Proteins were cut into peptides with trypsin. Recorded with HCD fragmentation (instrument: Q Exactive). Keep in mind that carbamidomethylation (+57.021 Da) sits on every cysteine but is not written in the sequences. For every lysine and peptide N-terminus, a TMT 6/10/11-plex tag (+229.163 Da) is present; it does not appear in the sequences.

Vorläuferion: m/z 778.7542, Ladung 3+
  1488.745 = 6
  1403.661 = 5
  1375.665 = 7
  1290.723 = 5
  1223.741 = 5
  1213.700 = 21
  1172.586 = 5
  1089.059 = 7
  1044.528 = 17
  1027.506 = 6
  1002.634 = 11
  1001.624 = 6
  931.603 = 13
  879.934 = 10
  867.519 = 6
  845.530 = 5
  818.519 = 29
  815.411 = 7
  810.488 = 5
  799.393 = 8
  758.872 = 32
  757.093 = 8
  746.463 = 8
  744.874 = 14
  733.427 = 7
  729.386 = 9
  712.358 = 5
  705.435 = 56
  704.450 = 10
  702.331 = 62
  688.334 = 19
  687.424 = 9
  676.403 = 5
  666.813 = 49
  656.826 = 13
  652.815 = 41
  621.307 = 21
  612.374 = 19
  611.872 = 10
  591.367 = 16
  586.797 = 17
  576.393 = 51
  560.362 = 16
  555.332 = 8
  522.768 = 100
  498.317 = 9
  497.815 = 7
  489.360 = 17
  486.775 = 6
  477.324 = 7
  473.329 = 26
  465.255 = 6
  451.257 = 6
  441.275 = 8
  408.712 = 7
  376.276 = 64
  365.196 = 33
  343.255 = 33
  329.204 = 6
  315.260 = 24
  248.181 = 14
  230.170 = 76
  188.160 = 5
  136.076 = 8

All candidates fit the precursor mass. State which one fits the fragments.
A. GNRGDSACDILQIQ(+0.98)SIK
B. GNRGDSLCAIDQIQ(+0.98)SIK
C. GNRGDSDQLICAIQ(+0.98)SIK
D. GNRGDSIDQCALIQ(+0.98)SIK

Option: D; peptide: GNRGDSIDQCALIQ(+0.98)SIK. Counting the matched b and y ions gives 11 for A, 12 for B, 13 for C and 22 for D.

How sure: 0.99
Assigned peaks: 230.170 is intact tag; 365.196 is b5 2+; 376.276 is y1; 408.712 is b6 2+; 465.255 is b7 2+; 489.360 is y2; 522.768 is b8 2+; 576.393 is y3; 586.797 is b9 2+; 666.813 is b10 2+; 687.424 is y4-H2O; 702.331 is b11 2+; 705.435 is y4; 712.358 is b5-NH3; 729.386 is b5; 758.872 is b12 2+; 799.393 is b6-NH3; 815.411 is b13 2+; 818.519 is y5; 879.934 is b14 2+; 931.603 is y6; 1002.634 is y7; 1027.506 is b8-NH3; 1044.528 is b8; 1172.586 is b9; 1290.723 is y9; 1375.665 is a11; 1403.661 is b11